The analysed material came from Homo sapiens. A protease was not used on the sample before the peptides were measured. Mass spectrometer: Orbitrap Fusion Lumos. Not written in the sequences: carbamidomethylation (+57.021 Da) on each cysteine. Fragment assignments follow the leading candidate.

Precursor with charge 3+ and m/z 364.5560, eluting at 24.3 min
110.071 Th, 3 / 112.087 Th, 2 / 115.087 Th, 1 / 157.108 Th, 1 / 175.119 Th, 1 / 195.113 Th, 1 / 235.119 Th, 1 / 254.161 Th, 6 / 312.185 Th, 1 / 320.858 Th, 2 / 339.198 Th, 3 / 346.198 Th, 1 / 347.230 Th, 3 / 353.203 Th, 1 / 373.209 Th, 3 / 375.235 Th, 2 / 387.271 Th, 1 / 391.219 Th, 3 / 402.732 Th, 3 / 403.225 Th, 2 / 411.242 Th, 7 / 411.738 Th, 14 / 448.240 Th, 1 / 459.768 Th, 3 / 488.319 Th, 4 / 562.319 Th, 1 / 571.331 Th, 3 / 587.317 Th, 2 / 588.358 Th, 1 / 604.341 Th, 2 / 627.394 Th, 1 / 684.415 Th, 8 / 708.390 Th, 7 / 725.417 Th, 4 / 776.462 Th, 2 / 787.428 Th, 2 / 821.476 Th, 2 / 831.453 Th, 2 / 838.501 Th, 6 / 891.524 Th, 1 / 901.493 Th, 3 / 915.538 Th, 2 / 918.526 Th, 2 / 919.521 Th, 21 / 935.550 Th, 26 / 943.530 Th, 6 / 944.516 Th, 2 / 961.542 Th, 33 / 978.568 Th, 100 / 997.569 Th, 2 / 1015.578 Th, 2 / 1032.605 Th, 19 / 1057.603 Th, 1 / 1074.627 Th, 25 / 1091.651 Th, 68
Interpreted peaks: 387.271 y3, 488.319 y4, 838.501 y7, 935.550 y8, 254.161 b2, 391.219 b3, 448.240 b4, 604.341 b5, 402.732 b7^2, 627.394 y5-NH3, 684.415 y6-NH3, 821.476 y7-NH3, 411.242 y7-NH3^2, 918.526 y8-NH3, 459.768 y8-NH3^2, 373.209 b3-H2O, 587.317 b5-NH3, 787.428 b7-NH3, 943.530 b8-NH3, 1091.651 precursor, 110.071 Imm-H, 112.087 Imm-R-NH3
First choice: RPHGRTVRL
P(correct): 99%
PTMs: none | Formula: C46H82N20O11 | Precursor mass error: -0.9 ppm | Bond coverage: 7 of 8 | Protein match: Ribosome production factor 1 (RPF1, Q9H9Y2) | Protein positions: 151-159 | Neutral mass: 1090.646 Da | Residues the ladder does not order: R8-L9